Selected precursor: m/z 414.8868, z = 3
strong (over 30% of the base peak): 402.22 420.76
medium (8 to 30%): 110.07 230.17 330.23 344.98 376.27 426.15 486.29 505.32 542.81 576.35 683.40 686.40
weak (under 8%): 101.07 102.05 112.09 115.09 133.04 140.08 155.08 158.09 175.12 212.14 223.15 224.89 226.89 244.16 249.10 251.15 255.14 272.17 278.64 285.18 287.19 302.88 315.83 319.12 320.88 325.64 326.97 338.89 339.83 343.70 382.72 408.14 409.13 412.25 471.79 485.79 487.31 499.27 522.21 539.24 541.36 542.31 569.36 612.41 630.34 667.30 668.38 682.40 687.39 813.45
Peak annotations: 376.27 -> y1 | 505.32 -> y2 | 576.35 -> y3 | 426.15 -> b3 | 539.24 -> b4 | 667.30 -> b5 | 487.31 -> y2-18 | 244.16 -> y2-18^2 | 686.40 -> y4-18 | 343.70 -> y4-18^2 | 408.14 -> b3-18 | 409.13 -> b3-17 | 522.21 -> b4-17 | 325.64 -> b5-17^2 | 133.04 -> a1 | 101.07 -> immonium Q | 102.05 -> immonium E | 110.07 -> immonium H | 230.17 -> cleaved tag
Ranked matches:
1. C(+57.02)QHLQAEK(+229.16), secure, 99%
Modified residues: carbamidomethylation on C1 and a TMT 6/10/11-plex tag on K8
Error: -0.3 ppm
Explained intensity: 30%
Bonds covered: 5 of 7
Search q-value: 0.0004
Observed mass: 1241.639 Da
Stretches of unproven order: C1-H3

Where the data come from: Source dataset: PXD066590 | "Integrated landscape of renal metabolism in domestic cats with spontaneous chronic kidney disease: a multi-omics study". Origin (species): Felis catus. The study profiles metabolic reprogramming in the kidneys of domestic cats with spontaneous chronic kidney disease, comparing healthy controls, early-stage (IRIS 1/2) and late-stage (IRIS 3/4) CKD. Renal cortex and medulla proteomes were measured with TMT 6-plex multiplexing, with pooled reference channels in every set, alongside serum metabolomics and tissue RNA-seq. Cleaved with trypsin. The instrument in this experiment was Orbitrap Fusion Lumos.